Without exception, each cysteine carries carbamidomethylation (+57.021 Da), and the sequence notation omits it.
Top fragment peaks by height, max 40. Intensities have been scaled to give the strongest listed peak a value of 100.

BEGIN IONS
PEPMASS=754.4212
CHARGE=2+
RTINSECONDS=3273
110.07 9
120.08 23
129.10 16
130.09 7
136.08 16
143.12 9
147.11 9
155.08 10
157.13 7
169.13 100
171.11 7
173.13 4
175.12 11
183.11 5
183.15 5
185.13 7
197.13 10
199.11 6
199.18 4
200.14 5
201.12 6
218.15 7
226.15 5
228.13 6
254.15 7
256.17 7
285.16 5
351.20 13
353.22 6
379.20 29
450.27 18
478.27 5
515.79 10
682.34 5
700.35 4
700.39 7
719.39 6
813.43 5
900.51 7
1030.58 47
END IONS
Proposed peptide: (-17.03)-QGLPVPTLTSEAIAK
Estimated probability: 0.90
Modified residues: cyclisation to pyroglutamate on the N-terminus
Chemical formula: C68H114N16O22
Calculated monoisotopic mass: 1506.8294 Da
Error: -1.0 ppm
Bonds covered: 5 of 14
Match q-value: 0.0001
Species: Aliivibrio salmonicida
Precursor neutral mass: 1506.828 Da
Order not fixed by the main ion series: Q1-P4, P6-L8, T9-I13
Explained peaks: 1030.58 (y10), 379.20 (b4), 450.27 (a5), 129.10 (y1-H2O), 351.20 (a4), 515.79 (y10(2+)), 147.11 (y1), 256.17 (int(AIA)), 218.15 (y2), 254.15 (a3), 130.09 (y1-NH3), 201.12 (y2-NH3), 719.39 (y7), 200.14 (y2-H2O), 478.27 (b5)

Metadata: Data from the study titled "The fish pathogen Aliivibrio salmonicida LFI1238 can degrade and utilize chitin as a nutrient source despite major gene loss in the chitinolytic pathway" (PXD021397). Organism: Aliivibrio salmonicida LFI1238. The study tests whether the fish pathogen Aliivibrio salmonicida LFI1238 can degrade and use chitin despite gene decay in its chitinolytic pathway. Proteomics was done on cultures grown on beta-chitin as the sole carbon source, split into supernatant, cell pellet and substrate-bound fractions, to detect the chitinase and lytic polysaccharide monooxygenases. Recorded for this sample: strain: LFI1238; medium: minimal medium with 1% beta-chitin as sole carbon source; time: mid-exponential phase. Digestion of the proteins employed trypsin. Setup: Q Exactive, HCD.